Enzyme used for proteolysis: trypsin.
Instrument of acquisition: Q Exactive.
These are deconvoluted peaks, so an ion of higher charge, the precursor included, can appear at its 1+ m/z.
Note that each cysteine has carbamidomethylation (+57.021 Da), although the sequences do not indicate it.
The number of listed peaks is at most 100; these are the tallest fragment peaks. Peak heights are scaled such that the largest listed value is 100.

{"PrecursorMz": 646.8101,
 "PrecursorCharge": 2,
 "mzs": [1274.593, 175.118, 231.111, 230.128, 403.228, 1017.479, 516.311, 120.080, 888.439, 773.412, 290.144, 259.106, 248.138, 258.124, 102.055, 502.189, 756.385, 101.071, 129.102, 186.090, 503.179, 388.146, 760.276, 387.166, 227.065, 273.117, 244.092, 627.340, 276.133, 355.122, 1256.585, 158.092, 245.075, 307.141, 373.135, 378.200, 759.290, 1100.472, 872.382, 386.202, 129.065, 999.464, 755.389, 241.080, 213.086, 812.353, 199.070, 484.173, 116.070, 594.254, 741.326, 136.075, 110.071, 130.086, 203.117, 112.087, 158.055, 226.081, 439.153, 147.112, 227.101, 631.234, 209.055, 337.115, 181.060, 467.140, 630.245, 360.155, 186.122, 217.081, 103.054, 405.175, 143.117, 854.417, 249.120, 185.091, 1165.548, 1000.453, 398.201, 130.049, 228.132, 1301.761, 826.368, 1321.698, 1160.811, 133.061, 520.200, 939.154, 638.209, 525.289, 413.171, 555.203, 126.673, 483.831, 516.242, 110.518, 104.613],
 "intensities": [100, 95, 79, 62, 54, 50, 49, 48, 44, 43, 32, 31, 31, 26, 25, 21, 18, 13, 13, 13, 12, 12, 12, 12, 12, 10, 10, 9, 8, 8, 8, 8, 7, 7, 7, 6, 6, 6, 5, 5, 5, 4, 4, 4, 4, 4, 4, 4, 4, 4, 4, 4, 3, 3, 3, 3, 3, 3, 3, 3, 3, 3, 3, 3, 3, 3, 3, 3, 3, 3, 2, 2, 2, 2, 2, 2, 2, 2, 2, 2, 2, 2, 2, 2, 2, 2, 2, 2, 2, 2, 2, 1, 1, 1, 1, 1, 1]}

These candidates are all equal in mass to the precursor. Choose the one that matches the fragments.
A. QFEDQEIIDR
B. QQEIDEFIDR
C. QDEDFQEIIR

Option A: QFEDQEIIDR.

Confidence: 0.99
Peak identities: 101.07 -> a1 | 102.06 -> Imm-E | 112.09 -> Imm-R-NH3 | 120.08 -> Imm-F | 158.09 -> y1-NH3 | 175.12 -> y1 | 217.08 -> int(ED-CO) | 227.07 -> int(ED-H2O) | 244.09 -> int(DQ) | 245.08 -> int(ED) | 248.14 -> a2 | 258.12 -> b2-H2O | 259.11 -> b2-NH3 | 273.12 -> y2-NH3 | 276.13 -> b2 | 290.14 -> y2 | 355.12 -> int(EDQ-H2O) | 373.14 -> int(EDQ) | 378.20 -> y6-H2O²⁺ | 386.20 -> y3-NH3 | 387.17 -> b3-H2O | 388.15 -> b3-NH3 | 403.23 -> y3 | 405.18 -> b3 | 502.19 -> b4-H2O | 503.18 -> b4-NH3 | 516.31 -> y4 | 520.20 -> b4 | 627.34 -> y5-H2O | 630.25 -> b5-H2O | 631.23 -> b5-NH3 | 756.39 -> y6-NH3 | 759.29 -> b6-H2O | 760.28 -> b6-NH3 | 773.41 -> y6 | 872.38 -> b7-H2O | 888.44 -> y7 | 999.46 -> y8-H2O | 1000.45 -> y8-NH3 | 1017.48 -> y8